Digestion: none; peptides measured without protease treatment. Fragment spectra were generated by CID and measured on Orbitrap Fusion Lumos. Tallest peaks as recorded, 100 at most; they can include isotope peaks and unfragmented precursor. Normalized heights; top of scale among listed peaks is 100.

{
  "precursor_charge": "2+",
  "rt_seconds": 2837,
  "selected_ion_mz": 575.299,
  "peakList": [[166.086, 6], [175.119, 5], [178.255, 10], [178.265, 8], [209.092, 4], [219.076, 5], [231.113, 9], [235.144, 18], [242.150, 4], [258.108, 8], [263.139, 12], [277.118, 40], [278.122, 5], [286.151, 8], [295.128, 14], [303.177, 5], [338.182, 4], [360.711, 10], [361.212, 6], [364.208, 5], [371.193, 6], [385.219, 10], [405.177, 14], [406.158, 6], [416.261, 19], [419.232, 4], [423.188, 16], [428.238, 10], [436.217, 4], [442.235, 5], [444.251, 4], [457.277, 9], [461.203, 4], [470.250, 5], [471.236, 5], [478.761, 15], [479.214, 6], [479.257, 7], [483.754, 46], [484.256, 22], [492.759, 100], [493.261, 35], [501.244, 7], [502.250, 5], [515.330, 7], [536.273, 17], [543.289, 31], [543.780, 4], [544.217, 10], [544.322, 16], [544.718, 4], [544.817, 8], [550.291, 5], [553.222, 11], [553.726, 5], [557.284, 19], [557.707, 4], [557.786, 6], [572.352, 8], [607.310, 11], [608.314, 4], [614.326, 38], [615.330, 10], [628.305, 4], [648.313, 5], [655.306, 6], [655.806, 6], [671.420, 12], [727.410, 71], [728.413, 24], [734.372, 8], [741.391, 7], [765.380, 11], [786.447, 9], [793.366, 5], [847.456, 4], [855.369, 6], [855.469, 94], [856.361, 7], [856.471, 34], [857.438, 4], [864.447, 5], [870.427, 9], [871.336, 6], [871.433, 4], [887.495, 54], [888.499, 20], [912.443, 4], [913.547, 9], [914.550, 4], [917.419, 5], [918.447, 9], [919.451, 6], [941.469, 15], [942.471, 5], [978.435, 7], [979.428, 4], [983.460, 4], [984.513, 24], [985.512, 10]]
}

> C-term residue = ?
Phenylalanine (F).

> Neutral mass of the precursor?
Result 1148.583 Da; calc: (m/z − 1.00728) × 2.

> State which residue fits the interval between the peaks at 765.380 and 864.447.
The match is valine (V): gap 99.067, residue mass 99.068.

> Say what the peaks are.
166.086 is y1 +F | 295.128 is y2 +E | 423.188 is y3 +Q | 536.273 is y4 +L | 607.310 is y5 +A | 765.380 is y7 +GT | 864.447 is y8 +V | 286.151 is b2 +RE | 385.219 is b3 +V | 543.289 is b5 +GT | 614.326 is b6 +A | 727.410 is b7 +L | 364.208 is b7²⁺ | 855.469 is b8 +Q | 428.238 is b8²⁺ | 984.513 is b9 +E | 492.759 is b9²⁺ | 277.118 is y2-H2O | 405.177 is y3-H2O | 406.158 is y3-NH3 | 419.232 is b8-H2O²⁺ | 483.754 is b9-H2O²⁺ | 242.150 is internal LQ | 258.108 is internal QE | 371.193 is internal LQE | 278.122 is y2-H2O+i | 484.256 is b9-H2O²⁺+i | 493.261 is b9²⁺+i | 608.314 is y5+i | 615.330 is b6+i | 728.413 is b7+i | 856.471 is b8+i | 985.512 is b9+i

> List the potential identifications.
REVGTALQEF, probability 0.99
Probable second peptide in the scan: YVTDVGVLQR/2 at m/z 575.32, with 175.119 is y1 | 263.139 is b2 | 303.177 is y2 | 416.261 is y3 | 479.214 is b4 | 515.330 is y4 | 572.352 is y5 | 671.420 is y6 | 734.372 is b7 | 786.447 is y7 | 847.456 is b8 | 887.495 is y8